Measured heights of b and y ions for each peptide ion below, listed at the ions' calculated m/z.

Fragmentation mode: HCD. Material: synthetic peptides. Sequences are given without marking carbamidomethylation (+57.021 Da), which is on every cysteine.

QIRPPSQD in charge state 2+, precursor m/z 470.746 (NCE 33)
134.045 = 414 [y1+], 242.150 = 52 [b2+], 248.156 = 52 [b4++], 262.103 = 138 [y2+], 340.198 = 69 [b6++], 398.251 = 207 [b3+], 404.227 = 121 [b7++], 446.188 = 103 [y4+]
495.304 = 34 [b4+], 543.241 = 448 [y5+], 679.389 = 396 [b6+], 699.342 = 1000 [y6+], 807.447 = 34 [b7+], 812.426 = 241 [y7+]

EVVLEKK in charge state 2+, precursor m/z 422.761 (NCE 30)
147.113 = 470 [y1+], 229.118 = 320 [b2+], 275.208 = 560 [y2+], 308.705 = 300 [y5++], 328.187 = 50 [b3+], 358.239 = 40 [y6++], 404.250 = 350 [y3+], 517.334 = 780 [y4+]
616.403 = 1000 [y5+], 698.408 = 40 [b6+]

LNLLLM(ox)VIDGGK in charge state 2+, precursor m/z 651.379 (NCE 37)
147.113 = 30 [y1+], 204.134 = 30 [y2+], 228.134 = 1000 [b2+], 261.156 = 270 [y3+], 341.218 = 330 [b3+], 376.183 = 260 [y4+], 424.731 = 20 [y8++], 454.302 = 30 [b4+]
489.267 = 210 [y5+], 588.335 = 170 [y6+], 735.371 = 160 [y7+], 848.455 = 240 [y8+], 961.539 = 100 [y9+], 1074.623 = 40 [y10+], 1188.666 = 10 [y11+]

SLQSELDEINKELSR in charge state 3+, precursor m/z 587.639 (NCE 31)
175.119 = 20 [y1+], 201.123 = 280 [b2+], 262.151 = 20 [y2+], 329.182 = 60 [b3+], 373.711 = 30 [y6++], 375.235 = 60 [y3+], 430.253 = 30 [y7++], 494.775 = 110 [y8++]
504.278 = 90 [y4+], 552.288 = 270 [y9++], 608.830 = 300 [y10++], 632.373 = 30 [y5+], 673.352 = 250 [y11++], 716.868 = 1000 [y12++], 746.416 = 180 [y6+], 773.368 = 30 [b7+]
780.897 = 550 [y13++], 859.500 = 90 [y7+], 988.542 = 100 [y8+], 1103.569 = 140 [y9+], 1216.653 = 50 [y10+]

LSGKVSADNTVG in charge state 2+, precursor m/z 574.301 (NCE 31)
175.108 = 569 [y2+], 201.123 = 477 [b2+], 258.145 = 31 [b3+], 276.155 = 62 [y3+], 386.240 = 108 [b4+], 436.727 = 323 [b9++], 485.308 = 215 [b5+], 487.251 = 769 [b10++]
536.785 = 62 [b11++], 572.340 = 123 [b6+], 643.377 = 108 [b7+], 758.404 = 277 [b8+], 872.447 = 523 [b9+], 947.479 = 77 [y10+], 973.495 = 1000 [b10+], 1034.511 = 108 [y11+]

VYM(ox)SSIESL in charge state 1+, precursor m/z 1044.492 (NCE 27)
263.139 = 313 [b2+], 410.174 = 1000 [b3+], 497.206 = 507 [b4+], 584.238 = 522 [b5+], 697.323 = 284 [b6+], 782.360 = 149 [y7+], 826.365 = 478 [b7+], 913.397 = 239 [b8+]

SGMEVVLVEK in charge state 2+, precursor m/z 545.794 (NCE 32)
145.061 = 130 [b2+], 147.113 = 120 [y1+], 276.101 = 220 [b3+], 276.155 = 260 [y2+], 375.224 = 290 [y3+], 405.144 = 190 [b4+], 473.768 = 60 [y8++], 488.308 = 360 [y4+]
504.212 = 90 [b5+], 587.376 = 650 [y5+], 603.281 = 50 [b6+], 686.445 = 800 [y6+], 716.365 = 30 [b7+], 815.487 = 1000 [y7+], 946.528 = 150 [y8+], 1003.549 = 90 [y9+]

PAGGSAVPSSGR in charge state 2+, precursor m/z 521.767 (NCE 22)
169.097 = 308 [b2+], 283.140 = 77 [b4+], 370.172 = 154 [b5+], 441.209 = 231 [b6+], 503.257 = 1000 [y5+], 540.278 = 615 [b7+], 602.326 = 231 [y6+], 673.363 = 231 [y7+]
760.395 = 77 [y8+], 874.438 = 539 [y10+], 945.475 = 231 [y11+]